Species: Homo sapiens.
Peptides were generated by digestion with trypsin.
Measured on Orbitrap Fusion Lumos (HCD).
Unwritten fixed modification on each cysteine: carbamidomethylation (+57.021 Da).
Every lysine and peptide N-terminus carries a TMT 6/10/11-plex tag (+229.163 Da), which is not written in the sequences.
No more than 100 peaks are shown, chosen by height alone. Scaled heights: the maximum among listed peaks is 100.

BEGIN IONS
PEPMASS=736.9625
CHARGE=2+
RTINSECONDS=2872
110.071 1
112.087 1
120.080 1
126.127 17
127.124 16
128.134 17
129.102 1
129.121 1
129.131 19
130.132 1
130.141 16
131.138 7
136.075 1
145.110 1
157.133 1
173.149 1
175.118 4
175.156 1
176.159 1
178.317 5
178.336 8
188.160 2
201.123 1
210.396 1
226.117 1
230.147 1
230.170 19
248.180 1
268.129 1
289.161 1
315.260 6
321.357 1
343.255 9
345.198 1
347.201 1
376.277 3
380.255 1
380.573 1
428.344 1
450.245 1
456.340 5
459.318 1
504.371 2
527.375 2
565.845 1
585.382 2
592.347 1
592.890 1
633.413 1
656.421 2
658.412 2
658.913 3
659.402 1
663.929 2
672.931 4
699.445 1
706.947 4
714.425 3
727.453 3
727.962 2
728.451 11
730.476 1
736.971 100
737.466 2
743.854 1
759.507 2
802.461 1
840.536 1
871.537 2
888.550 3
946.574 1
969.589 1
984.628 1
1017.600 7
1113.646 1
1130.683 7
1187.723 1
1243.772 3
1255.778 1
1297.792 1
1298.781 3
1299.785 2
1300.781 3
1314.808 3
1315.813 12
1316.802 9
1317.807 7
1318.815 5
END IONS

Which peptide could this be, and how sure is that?
LIEELKNR
Reliability: 0.95
Lower-ranked matches: none found

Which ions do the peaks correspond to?
112.087 = immonium R-NH3 | 126.127 = tag reporter | 127.124 = tag reporter | 128.134 = tag reporter | 129.131 = tag reporter | 130.132 = tag reporter | 130.141 = tag reporter | 131.138 = tag reporter | 175.118 = y1 | 230.170 = intact tag | 289.161 = y2 | 315.260 = a1 | 343.255 = b1 | 380.255 = y4 2+ | 428.344 = a2 | 456.340 = b2 | 565.845 = y7 2+ | 585.382 = b3 | 592.890 = b6 2+ | 714.425 = b4 | 728.451 = parent-NH3 2+ | 736.971 = parent 2+ | 737.466 = parent 2+ M+1 | 759.507 = y4 | 871.537 = y5-NH3 | 888.550 = y5 | 1017.600 = y6 | 1113.646 = y7-NH3 | 1130.683 = y7